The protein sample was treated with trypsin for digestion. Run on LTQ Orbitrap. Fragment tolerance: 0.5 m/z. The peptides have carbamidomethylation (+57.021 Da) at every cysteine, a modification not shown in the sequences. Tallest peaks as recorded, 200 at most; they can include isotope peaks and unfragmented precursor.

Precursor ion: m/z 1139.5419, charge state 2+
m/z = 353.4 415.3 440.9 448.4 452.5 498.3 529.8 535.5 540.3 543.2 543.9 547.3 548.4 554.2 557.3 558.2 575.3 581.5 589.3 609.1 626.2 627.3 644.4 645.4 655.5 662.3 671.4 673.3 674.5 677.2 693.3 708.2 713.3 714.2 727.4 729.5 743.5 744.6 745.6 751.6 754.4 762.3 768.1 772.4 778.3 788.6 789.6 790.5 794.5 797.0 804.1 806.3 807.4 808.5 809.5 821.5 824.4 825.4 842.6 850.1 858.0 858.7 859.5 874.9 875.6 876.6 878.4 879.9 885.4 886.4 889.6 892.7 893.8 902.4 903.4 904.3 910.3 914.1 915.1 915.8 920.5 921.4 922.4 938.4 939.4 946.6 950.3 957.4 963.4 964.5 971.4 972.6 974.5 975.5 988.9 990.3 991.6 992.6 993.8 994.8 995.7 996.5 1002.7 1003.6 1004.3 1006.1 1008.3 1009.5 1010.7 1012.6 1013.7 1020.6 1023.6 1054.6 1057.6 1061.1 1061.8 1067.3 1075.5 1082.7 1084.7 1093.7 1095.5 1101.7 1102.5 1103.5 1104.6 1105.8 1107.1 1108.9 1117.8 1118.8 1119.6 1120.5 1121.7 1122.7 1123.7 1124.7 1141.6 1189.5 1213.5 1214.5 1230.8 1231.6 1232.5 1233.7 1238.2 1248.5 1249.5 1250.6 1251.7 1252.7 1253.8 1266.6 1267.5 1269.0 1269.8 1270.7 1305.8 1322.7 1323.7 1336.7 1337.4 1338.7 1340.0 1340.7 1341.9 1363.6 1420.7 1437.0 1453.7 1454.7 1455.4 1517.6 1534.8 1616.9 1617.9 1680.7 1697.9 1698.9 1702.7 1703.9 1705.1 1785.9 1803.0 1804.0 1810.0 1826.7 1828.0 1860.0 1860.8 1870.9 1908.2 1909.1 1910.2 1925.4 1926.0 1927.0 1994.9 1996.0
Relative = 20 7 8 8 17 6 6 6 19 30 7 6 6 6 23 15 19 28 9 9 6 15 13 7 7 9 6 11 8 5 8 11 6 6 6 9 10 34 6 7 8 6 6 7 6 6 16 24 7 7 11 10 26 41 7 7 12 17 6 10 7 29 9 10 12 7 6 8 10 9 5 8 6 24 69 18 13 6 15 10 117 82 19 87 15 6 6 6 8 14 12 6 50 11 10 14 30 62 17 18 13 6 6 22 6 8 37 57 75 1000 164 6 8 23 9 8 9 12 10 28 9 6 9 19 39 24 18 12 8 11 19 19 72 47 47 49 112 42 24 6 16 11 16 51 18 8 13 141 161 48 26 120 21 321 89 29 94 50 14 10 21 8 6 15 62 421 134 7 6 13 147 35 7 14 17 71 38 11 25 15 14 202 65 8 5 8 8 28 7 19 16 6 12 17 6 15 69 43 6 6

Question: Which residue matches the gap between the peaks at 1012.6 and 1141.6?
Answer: The separation is 129.0, consistent with glutamate (E) at residue mass 129.0.

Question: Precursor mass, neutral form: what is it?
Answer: (m/z − 1.00728) × 2 = 2277.069 Da.

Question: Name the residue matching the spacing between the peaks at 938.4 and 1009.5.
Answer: The separation is 71.1, consistent with alanine (A) at residue mass 71.0.

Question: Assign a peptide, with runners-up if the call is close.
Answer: NGSCGVSYIAQEPGNYEVSIK[Label:13C(6)]
Chance of being right: 99%

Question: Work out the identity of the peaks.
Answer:
y3 353.4
b6-H2O 557.3
y5 581.5
y6 744.6
y6 isotope 745.6
b8-H2O 807.4
b8-NH3 808.5
b8-NH3 isotope 809.5
y7 858.7
y7 isotope 859.5
b9-H2O 920.5
b9 938.4
b9 isotope 939.4
b10-H2O 991.6
b10-NH3 992.6
b10 1009.5
y18²⁺ 1010.7
y9 1012.6
y9 isotope 1013.7
y20²⁺ 1082.7
b11-H2O 1119.6
y10-H2O 1123.7
y10-H2O isotope 1124.7
y10 1141.6
b12-H2O 1248.5
b12-NH3 1249.5
b12-NH3 isotope 1250.6
y11-NH3 1252.7
y11-NH3 isotope 1253.8
b12 1266.6
b12 isotope 1267.5
y11 1269.8
y11 isotope 1270.7
y12-NH3 1323.7
y12 1340.7
y12 isotope 1341.9
y13 1453.7
y13 isotope 1454.7
y14 1616.9
y14 isotope 1617.9
b16 1697.9
b16 isotope 1698.9
y15 1703.9
b18 1926.0
b18 isotope 1927.0

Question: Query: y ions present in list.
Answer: y3, y5, y6, y7, y9, y10, y11, y12, y13, y14, y15, y18 and y20.

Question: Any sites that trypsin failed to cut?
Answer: No missed sites.

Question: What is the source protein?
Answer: Filamin-B (Flnb, Q80X90), residues 2245 to 2265.

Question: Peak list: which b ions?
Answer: b9, b10, b12, b16 and b18.